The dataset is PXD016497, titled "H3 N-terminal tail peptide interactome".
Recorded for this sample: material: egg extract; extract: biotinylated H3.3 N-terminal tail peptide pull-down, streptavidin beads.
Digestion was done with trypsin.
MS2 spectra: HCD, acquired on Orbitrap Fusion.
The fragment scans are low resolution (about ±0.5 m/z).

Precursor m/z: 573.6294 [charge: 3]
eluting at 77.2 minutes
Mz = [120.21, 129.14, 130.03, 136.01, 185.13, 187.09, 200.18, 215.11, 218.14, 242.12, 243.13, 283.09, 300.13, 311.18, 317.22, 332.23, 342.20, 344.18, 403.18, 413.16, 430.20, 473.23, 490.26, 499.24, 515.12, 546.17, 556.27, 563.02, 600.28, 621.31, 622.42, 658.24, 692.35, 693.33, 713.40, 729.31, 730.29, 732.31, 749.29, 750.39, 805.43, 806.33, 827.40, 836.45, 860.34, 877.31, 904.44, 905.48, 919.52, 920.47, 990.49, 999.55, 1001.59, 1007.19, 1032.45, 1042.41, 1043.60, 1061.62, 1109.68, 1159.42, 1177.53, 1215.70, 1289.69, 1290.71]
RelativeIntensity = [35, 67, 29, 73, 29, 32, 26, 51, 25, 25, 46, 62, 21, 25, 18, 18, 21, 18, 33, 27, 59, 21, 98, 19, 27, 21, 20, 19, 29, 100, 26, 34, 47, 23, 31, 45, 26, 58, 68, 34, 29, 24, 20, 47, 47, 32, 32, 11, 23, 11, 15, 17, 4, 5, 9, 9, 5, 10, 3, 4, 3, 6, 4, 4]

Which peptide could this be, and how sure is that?
TSQLLDALQQMSANAK, probability 99%

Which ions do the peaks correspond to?
y2+ = 218.14; y3+ = 332.23; y4+ = 403.18; y5+ = 490.26; y6+ = 621.31; y6++ = 311.18; y7+ = 749.29; y8+ = 877.31; y9+ = 990.49; y10+ = 1061.62; y12+ = 1289.69; b3+ = 317.22; b4+ = 430.20; b6+ = 658.24; b7+ = 729.31; y1-H2O+ = 129.14; y2-H2O+ = 200.18; y5-NH3+ = 473.23; y7-NH3+ = 732.31; y11-NH3+ = 1159.42; b3-NH3+ = 300.13; y6+ isotope = 622.42; b7+ isotope = 730.29; y7+ isotope = 750.39; y12+ isotope = 1290.71

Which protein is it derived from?
Dynactin subunit 1 (dctn1, Q6PCJ1), residues 1108 to 1123; number of other genes with the same peptide: 3.

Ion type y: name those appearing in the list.
y2, y3, y4, y5, y6, y7, y8, y9, y10 and y12.

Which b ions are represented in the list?
b3, b4, b6 and b7.